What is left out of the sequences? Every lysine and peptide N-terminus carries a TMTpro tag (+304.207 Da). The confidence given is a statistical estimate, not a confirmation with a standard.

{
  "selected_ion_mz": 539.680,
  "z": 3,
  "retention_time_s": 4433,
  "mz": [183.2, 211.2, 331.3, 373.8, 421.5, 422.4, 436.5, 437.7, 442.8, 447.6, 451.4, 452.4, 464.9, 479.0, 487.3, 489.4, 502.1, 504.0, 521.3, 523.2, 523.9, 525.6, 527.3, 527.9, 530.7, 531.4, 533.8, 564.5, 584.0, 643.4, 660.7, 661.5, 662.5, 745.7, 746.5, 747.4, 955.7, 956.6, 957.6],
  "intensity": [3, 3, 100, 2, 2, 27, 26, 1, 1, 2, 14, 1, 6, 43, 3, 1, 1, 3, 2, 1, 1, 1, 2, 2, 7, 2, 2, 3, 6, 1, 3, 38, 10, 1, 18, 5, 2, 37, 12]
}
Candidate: IAAGEPLPLK (prob. 99%)
Theoretical neutral mass: 1616.0158 Da
Matched intensity: 87%
Bonds covered: 6 of 9
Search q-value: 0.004
Protein match: GM14617p (Mccc1, Q9V9T5)
Taxon: Drosophila melanogaster
Neutral mass: 1616.018 Da
Stretches of unproven order: I1-A2, A3-E5
Matched peaks: 331.3 y3(2+) | 373.8 b5(2+) | 422.4 b6(2+) | 436.5 y5(2+) | 451.4 y1 | 452.4 y1 13C | 479.0 b7(2+) | 489.4 b2 | 527.3 b8(2+) | 564.5 y2 | 584.0 b9(2+) | 661.5 y3 | 662.5 y3 13C | 746.5 b5 | 747.4 b5 13C | 956.6 b7 | 957.6 b7 13C

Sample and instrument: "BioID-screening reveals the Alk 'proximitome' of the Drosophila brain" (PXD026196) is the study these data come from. The sample was prepared from Drosophila melanogaster. Digested with trypsin. Tandem mass spectra were obtained on Orbitrap Fusion Lumos by means of CID fragmentation. The fragment scans are low resolution (about ±0.5 m/z).